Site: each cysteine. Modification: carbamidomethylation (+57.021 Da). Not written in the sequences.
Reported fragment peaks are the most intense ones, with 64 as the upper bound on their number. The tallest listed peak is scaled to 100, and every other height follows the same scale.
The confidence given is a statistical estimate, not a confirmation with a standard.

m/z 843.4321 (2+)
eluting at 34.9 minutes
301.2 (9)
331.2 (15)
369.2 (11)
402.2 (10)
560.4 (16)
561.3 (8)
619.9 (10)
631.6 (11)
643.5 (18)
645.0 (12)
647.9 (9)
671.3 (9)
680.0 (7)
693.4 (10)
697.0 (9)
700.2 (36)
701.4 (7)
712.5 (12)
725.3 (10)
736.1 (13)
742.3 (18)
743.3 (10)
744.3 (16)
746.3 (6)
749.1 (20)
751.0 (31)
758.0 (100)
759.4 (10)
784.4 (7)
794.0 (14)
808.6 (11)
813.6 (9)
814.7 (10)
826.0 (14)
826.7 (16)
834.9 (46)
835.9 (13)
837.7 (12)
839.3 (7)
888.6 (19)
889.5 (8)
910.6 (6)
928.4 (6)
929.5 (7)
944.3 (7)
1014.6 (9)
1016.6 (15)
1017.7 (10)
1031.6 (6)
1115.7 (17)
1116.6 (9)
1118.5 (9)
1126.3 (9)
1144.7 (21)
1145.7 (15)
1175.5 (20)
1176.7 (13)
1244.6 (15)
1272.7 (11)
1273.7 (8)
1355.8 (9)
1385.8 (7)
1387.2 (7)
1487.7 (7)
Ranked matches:
1. AQTLQQQEQASQGLR (0.99)
Modifications: none; Elemental formula: C68H116N24O26; Precursor error: +0.2 ppm; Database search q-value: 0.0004; Observed mass: 1684.850 Da; Cleavage: one end was not made by the enzyme; Order not fixed by the main ion series: A1-T3, S11-R15
Assigned peaks:
301.2 (9) (b3+)
331.2 (15) (unknown)
369.2 (11) (unknown)
402.2 (10) (unknown)
560.4 (16) (y5+)
561.3 (8) (y5+ isotope)
619.9 (10) (unknown)
631.6 (11) (y6+)
643.5 (18) (unknown)
645.0 (12) (unknown)
647.9 (9) (unknown)
671.3 (9) (unknown)
680.0 (7) (unknown)
693.4 (10) (y12++)
697.0 (9) (unknown)
700.2 (36) (unknown)
701.4 (7) (unknown)
712.5 (12) (unknown)
725.3 (10) (unknown)
736.1 (13) (unknown)
742.3 (18) (unknown)
743.3 (10) (unknown)
744.3 (16) (unknown)
746.3 (6) (unknown)
749.1 (20) (unknown)
751.0 (31) (unknown)
758.0 (100) (unknown)
759.4 (10) (y7+)
784.4 (7) (unknown)
794.0 (14) (unknown)
808.6 (11) (unknown)
813.6 (9) (unknown)
814.7 (10) (unknown)
826.0 (14) (unknown)
826.7 (16) (unknown)
834.9 (46) (unknown)
835.9 (13) (unknown)
837.7 (12) (unknown)
839.3 (7) (unknown)
888.6 (19) (y8+)
889.5 (8) (y8+ isotope)
910.6 (6) (b8-NH3+)
928.4 (6) (unknown)
929.5 (7) (unknown)
944.3 (7) (unknown)
1014.6 (9) (unknown)
1016.6 (15) (y9+)
1017.7 (10) (y9+ isotope)
1031.6 (6) (unknown)
1115.7 (17) (unknown)
1116.6 (9) (unknown)
1118.5 (9) (unknown)
1126.3 (9) (unknown)
1144.7 (21) (y10+)
1145.7 (15) (y10+ isotope)
1175.5 (20) (unknown)
1176.7 (13) (unknown)
1244.6 (15) (unknown)
1272.7 (11) (y11+)
1273.7 (8) (y11+ isotope)
1355.8 (9) (unknown)
1385.8 (7) (y12+)
1387.2 (7) (unknown)
1487.7 (7) (unknown)

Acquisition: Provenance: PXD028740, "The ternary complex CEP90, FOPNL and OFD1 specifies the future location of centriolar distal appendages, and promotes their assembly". Sample origin: Homo sapiens. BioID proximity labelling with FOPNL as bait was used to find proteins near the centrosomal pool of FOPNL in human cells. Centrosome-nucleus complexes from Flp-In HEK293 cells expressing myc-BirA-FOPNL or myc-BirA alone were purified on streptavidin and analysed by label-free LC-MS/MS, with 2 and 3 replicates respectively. Recorded for this sample: strain: HEK293 Flp-In T-REx; material: centrosome-nucleus complexes; extract: streptavidin pull-down (BioID). The digest was prepared with trypsin. Fragmentation was carried out by CID, with Orbitrap Fusion as the instrument. Fragment m/z values are accurate only to about 0.5.